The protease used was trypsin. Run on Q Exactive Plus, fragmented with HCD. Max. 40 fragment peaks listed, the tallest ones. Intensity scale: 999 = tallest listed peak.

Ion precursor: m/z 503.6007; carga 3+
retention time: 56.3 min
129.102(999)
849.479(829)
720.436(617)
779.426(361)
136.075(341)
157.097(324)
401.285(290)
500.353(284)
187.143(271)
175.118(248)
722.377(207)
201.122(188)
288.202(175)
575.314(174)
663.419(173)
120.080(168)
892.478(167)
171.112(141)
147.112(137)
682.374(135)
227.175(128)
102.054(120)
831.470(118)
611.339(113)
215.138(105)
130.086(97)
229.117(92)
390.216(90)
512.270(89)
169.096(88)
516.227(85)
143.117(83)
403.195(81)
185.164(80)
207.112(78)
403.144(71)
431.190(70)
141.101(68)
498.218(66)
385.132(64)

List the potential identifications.
IDASELTPAVTTYK
Posterior probability: 99%
Other possibilities: nothing close

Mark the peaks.
ion	m/z
immonium E	102.054
y1-H2O	129.102
y1-NH3	130.086
immonium Y	136.075
y1	147.112
a2	201.122
b2	229.117
y7++	390.216
internal DASE	403.144
b5-H2O	498.218
y4	512.270
b5	516.227
y5	611.339
y6	682.374
y7	779.426

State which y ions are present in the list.
y1, y4, y5, y6 and y7.

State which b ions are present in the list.
b2 and b5.

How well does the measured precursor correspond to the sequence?
Referenced to the computed m/z of 503.5996, the error is +2.2 ppm.